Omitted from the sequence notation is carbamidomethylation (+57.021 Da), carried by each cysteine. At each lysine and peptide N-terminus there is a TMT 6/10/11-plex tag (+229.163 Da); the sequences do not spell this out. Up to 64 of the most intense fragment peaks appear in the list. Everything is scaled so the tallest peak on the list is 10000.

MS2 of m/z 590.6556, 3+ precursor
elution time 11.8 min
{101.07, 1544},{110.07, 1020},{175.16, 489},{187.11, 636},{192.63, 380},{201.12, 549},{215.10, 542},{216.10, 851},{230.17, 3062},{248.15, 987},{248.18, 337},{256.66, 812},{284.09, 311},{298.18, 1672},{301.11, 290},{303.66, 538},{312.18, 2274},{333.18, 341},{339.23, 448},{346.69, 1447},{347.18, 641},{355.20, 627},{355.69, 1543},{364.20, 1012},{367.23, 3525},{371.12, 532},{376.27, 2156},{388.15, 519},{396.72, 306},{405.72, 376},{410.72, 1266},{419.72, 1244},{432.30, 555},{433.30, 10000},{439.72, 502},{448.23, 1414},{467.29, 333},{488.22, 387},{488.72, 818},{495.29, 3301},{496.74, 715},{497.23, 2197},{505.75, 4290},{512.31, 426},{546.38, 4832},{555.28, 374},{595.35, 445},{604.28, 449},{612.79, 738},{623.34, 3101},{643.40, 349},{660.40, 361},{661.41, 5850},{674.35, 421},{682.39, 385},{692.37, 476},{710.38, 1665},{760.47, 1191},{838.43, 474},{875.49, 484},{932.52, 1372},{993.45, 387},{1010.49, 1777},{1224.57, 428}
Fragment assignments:
- y1 +K, 376.27
- y2 +G, 433.30
- y3 +L, 546.38
- y4 +D, 661.41
- y5 +V, 760.47
- y7 +GD, 932.52
- b1 +H, 367.23
- b2 +Q, 495.29
- b2++, 248.15
- b3 +Q, 623.34
- b3++, 312.18
- b4 +S, 710.38
- b4++, 355.69
- b5 +Q, 838.43
- b5++, 419.72
- b6++ +G, 448.23
- b7 +D, 1010.49
- b7++, 505.75
- b8++ +V, 555.28
- b9 +D, 1224.57
- b9++, 612.79
- y4-H2O, 643.40
- b3-NH3++, 303.66
- b4-H2O, 692.37
- b4-H2O++, 346.69
- b4-NH3++, 347.18
- b5-H2O++, 410.72
- b6-NH3++, 439.72
- b7-NH3, 993.45
- b7-H2O++, 496.74
- b7-NH3++, 497.23
- b9-NH3++, 604.28
- a1, 339.23
- a2, 467.29
- a3, 595.35
- int(DV-CO), 187.11
- int(DV), 215.10
- int(QS), 216.10
- int(QGD), 301.11
- int(SQGD), 388.15
- immonium Q, 101.07
- immonium H, 110.07
- tag ion, 230.17
Putative peptide: HQQSQGDVDLGK, probability 0.99
PTMs: only the fixed ones
Monoisotopic mass: 1768.9474 Da
Precursor mass error: -1.3 ppm
Intensity explained: 86%
Backbone bonds with an ion: 11 of 11
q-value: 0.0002
Protein: WD repeat domain 75 (WDR75, A0A8V0YHC2)
Protein positions: 727-738
Species: Gallus gallus
Measured neutral mass: 1768.945 Da

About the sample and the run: The sample comes from Gallus gallus. Recorded for this sample: strain: specific-pathogen-free chicken; material: bursa of Fabricius; fraction: 5. Protein cleavage by trypsin. Instrument used: Q Exactive Plus. Fragmentation used: HCD.